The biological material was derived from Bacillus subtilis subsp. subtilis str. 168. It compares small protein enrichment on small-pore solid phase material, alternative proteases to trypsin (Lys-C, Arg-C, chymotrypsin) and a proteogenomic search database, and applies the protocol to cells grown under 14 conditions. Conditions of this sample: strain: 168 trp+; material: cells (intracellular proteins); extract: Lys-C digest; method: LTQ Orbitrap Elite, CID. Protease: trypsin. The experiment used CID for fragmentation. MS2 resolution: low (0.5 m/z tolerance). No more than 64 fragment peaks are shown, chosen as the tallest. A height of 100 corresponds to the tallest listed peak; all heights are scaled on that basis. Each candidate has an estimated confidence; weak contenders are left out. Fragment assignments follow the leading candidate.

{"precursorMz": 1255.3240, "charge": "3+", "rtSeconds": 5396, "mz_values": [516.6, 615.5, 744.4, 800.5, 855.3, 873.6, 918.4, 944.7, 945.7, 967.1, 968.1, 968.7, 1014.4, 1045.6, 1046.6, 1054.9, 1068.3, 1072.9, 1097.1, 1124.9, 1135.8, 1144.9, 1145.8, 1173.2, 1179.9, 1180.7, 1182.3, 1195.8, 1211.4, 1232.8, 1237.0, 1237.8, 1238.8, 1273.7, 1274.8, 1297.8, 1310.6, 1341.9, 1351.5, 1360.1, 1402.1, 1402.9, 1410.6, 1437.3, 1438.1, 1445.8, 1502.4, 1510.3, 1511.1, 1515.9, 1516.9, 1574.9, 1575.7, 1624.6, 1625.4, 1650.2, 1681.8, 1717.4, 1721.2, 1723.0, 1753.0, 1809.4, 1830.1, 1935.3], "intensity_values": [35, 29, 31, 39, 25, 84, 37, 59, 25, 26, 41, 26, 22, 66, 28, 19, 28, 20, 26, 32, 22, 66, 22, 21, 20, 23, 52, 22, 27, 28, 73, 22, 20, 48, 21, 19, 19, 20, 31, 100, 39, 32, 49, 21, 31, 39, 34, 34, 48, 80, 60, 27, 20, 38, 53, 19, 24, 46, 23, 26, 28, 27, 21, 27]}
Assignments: 516.6 [y5], 615.5 [y6 +V], 744.4 [y7 +E], 873.6 [y8 +E], 944.7 [y9 +A], 1045.6 [y10 +T], 1144.9 [y11 +V], 1273.7 [y12 +E], 1516.9 [y14 +N(+0.98)Q], 1830.1 [y17 +AEL], 800.5 [b8], 1723.0 [b17], 918.4 [b18++ +L], 1935.3 [b19 +V], 968.1 [b19++], 1068.3 [b21++ +AE], 1124.9 [b22++ +L], 1182.3 [b23++ +N(+0.98)], 1410.6 [b27++], 1511.1 [b29++ +AE], 1681.8 [b32++ +EVN], 1717.4 [b33++ +A], 1753.0 [b34++ +A], 1809.4 [b35++ +L], 1173.2 [b23-H2O++], 1351.5 [b26-H2O++], 945.7 [y9 isotope], 1046.6 [y10 isotope], 1145.8 [y11 isotope], 1274.8 [y12 isotope]
Sequence: LN(+0.98)GGAMRVPTPNVSLVDLVAELN(+0.98)QEVTAEEVNAALK 0.45; or LNGGAMR(+0.98)VPTPNVSLVDLVAELN(+0.98)QEVTAEEVNAALK 0.20; or LN(+0.98)GGAMRVPTPNVSLVDLVAELNQ(+0.98)EVTAEEVNAALK 0.15; or LNGGAMR(+0.98)VPTPNVSLVDLVAELNQ(+0.98)EVTAEEVNAALK 0.05
From protein: Glyceraldehyde-3-phosphate dehydrogenase 1 (gapA, P09124) | Precursor neutral mass: 3762.950 Da